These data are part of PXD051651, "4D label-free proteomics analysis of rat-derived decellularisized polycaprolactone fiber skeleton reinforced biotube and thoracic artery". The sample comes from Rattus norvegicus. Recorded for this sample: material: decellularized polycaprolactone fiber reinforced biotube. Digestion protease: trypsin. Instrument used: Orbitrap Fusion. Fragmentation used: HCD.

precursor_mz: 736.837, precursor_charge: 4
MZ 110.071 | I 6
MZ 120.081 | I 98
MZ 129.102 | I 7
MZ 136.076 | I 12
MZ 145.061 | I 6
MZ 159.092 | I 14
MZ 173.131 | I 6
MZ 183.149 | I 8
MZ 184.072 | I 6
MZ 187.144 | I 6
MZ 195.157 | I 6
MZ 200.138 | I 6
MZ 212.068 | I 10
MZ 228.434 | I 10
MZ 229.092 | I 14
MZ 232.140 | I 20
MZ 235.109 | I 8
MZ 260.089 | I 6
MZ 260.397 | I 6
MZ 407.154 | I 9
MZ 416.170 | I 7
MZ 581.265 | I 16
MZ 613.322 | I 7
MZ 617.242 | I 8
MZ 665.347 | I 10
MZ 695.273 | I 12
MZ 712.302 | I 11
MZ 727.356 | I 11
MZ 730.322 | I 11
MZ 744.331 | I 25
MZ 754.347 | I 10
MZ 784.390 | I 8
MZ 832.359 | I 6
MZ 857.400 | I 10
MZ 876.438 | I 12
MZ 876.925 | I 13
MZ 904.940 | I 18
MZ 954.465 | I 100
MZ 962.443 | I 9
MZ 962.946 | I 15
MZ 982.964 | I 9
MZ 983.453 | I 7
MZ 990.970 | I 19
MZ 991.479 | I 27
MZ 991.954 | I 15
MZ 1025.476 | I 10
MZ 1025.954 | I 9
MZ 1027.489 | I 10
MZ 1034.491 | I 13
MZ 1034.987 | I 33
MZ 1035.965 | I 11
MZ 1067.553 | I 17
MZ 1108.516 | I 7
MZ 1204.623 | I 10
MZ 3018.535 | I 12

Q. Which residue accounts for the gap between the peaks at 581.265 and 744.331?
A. The interval measures 163.066 and matches tyrosine (Y), residue mass 163.063.

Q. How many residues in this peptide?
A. Residue count: 26.

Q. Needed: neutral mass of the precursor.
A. Mass (neutral) 2943.319 Da, computed as (m/z − 1.00728) × 4.

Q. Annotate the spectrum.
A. 232.14 (y(2)+), 581.27 (y(5)+), 744.33 (y(6)+), 857.40 (y(7)+), 954.47 (y(8)+), 1067.55 (y(9)+), 1204.62 (y(10)+), 876.44 (y(15)++), 904.94 (y(16)++), 962.44 (y(17)++), 990.97 (y(18)++), 1034.49 (y(19)++), 229.09 (b(2)+), 617.24 (b(5)+), 730.32 (b(6)+), 1025.48 (y(19)-H2O++), 1025.95 (y(19)-NH3++), 212.07 (b(2)-NH3+), 712.30 (b(6)-H2O+), 1035.97 (b(19)-NH3++), 145.06 (int. SG), 235.11 (int. FS), 260.09 (int. SGD), 407.15 (int. FSGD), 110.07 (imm H), 120.08 (imm F), 136.08 (imm Y), 159.09 (imm W), 962.95 (y(17)++ M+1), 991.48 (y(18)++ M+1)

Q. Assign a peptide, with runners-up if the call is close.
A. NNWDSIFSGDGGQFNTHIPIYSFDGR (confidence 0.99)

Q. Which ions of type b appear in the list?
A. b2, b5 and b6.